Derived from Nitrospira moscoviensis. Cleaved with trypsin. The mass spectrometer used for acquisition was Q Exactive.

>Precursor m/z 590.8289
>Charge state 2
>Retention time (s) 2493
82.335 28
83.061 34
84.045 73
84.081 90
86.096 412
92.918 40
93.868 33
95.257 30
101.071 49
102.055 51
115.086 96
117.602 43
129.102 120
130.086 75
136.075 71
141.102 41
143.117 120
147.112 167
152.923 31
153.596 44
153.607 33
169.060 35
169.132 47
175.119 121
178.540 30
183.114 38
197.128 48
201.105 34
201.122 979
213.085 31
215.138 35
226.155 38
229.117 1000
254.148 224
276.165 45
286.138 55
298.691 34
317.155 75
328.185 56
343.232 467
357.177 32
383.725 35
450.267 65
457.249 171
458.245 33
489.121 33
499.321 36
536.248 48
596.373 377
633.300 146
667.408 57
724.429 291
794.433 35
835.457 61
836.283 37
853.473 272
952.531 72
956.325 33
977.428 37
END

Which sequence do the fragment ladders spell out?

The 2+ precursor at m/z 590.8289 corresponds to a neutral mass of 1179.643 Da.

Beginning at water plus a proton (19.018), read the y ions from the C-terminus:
y1 147.112: +128.094 = K
y3 343.232: +196.120 = tentatively P + V, order unknown
y 499.321: +156.089 = tentatively R, or G + V, order unknown
y 596.373: +97.052 = P
y 667.408: +71.035 = A
y 724.429: +57.021 = G
y 853.473: +129.044 = E
y 952.531: +99.058 = V
From: last y ion; to: whole peptide (MH+); difference: 228.12 = tentatively D + L/I, or E + V, order unknown

b series (read from the N-terminus; start 1.007, a proton):
b2 229.117: +228.110 = tentatively D + L/I, or E + V, or M + P, order unknown
b3 328.185: +99.068 = V

Sequence with mass gaps: (228.110 Da)VEGAP(156.089 Da)(196.120 Da)K.

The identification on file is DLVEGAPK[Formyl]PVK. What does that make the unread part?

DL weighs 228.111, for the gap of 228.110.
K[Formyl] weighs 156.090, for the gap of 156.089.
PV weighs 196.121, for the gap of 196.120.
Total: 1179.650 Da calculated, 1179.643 Da from the precursor.

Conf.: fairly confident, 90%
Fragment ions: y1 147.112, y3 343.232, y4 499.321, y5 596.373, y5++ 298.691, y6 667.408, y7 724.429, y8 853.473, y9 952.531, b2 229.117, b3 328.185, y1-H2O 129.102, y1-NH3 130.086, y8-H2O 835.457, a2 201.122, internal PV-CO 169.132, internal PV 197.128, internal PK[Formyl]-CO 226.155, internal PK[Formyl] 254.148, internal VEG 286.138, internal VEGA 357.177, internal PK[Formyl]PV 450.267, immonium E-H2O 84.045, immonium K-NH3 84.081, immonium L/I 86.096, immonium E 102.055